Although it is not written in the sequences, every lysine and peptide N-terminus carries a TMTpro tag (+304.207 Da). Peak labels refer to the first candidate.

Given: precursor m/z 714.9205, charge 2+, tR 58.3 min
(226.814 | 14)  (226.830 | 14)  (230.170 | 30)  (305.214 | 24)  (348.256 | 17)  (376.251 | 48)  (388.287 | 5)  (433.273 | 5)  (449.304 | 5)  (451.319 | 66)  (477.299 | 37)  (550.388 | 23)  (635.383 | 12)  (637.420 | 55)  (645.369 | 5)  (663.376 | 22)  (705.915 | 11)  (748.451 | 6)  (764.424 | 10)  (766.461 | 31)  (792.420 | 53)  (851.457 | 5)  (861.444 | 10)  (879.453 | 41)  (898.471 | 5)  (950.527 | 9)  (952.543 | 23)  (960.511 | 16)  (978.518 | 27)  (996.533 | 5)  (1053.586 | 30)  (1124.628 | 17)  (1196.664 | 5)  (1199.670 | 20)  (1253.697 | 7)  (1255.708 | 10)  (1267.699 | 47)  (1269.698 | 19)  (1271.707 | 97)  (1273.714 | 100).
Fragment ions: intact tag 305.214 | a1 348.256 | b1 376.251 | a2 449.304 | y1 451.319 | b2 477.299 | y2 550.388 | a3 635.383 | y3 637.420 | b3-H2O 645.369 | b3 663.376 | prec-H2O 2+ 705.915 | y4-H2O 748.451 | a4 764.424 | y4 766.461 | b4 792.420 | a5 851.457 | b5-H2O 861.444 | b5 879.453 | a6 950.527 | y5 952.543 | b6-H2O 960.511 | b6 978.518 | y6 1053.586
ID: ATWESVK - confident
Modified residues: only the fixed ones
Monoisotopic mass: 1427.8270 Da
Backbone bonds with an ion: 6 of 6
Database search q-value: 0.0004
Order not fixed by the main ion series: none

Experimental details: Cleaved with trypsin. The instrument in this experiment was Orbitrap Fusion Lumos.